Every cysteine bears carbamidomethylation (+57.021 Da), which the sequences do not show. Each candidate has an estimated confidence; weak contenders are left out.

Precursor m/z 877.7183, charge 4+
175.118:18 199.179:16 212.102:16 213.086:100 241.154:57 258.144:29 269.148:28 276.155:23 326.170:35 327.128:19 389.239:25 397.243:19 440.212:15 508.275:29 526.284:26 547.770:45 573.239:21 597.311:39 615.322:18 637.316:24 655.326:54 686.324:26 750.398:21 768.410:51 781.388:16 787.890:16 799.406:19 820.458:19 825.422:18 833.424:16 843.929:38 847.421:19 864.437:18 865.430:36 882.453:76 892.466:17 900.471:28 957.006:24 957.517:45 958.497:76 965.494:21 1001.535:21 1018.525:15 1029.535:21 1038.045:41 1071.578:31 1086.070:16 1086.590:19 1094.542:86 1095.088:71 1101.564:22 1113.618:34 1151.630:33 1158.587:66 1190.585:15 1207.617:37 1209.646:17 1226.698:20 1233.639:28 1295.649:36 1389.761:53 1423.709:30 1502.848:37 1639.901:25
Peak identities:
* 212.102 = internal NP
* 213.086 = internal PD
* 241.154 = a2+
* 258.144 = y2-H2O+
* 269.148 = b2+
* 276.155 = y2+
* 326.170 = internal PDI
* 327.128 = internal NPD
* 389.239 = y3+
* 397.243 = b3+
* 440.212 = internal INPD
* 508.275 = b4-H2O+
* 526.284 = b4+
* 547.770 = b9++
* 637.316 = b5-H2O+
* 655.326 = b5+
* 750.398 = b6-H2O+
* 768.410 = b6+
* 820.458 = y13++
* 864.437 = b7-H2O+
* 865.430 = b7-NH3+
* 882.453 = b7+
* 957.517 = y8+
* 1029.535 = y17-NH3++
* 1038.045 = y17++
* 1086.070 = y18-NH3++
* 1094.542 = b9+
* 1113.618 = y9+
* 1190.585 = b10-NH3+
* 1207.617 = b10+
* 1226.698 = y10+
* 1389.761 = y11+
* 1502.848 = y12+
* 1639.901 = y13+
Peptide: [+26.0157]-ELKEEINPDIILGNTYHLYLRPQTEILEK
Confidence: 85%
Alternative assignments: nothing close
Modified residues: an acetaldehyde adduct on the N-terminus; Calculated mass: 3506.8661 Da; Mass error: -6.3 ppm; Share of listed intensity explained: 59%; Precursor neutral mass: 3506.844 Da; Order not fixed by the main ion series: E1-L2, P8-D9, G13-Y16, P22-I26, E28-K29

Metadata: The sample was prepared from Flavobacterium johnsoniae UW101. Experimental condition: strain: UW101; material: soluble fraction; extract: SDS-PAGE gel bands, trypsin digest. Digest: trypsin. Measured on Orbitrap Fusion Lumos.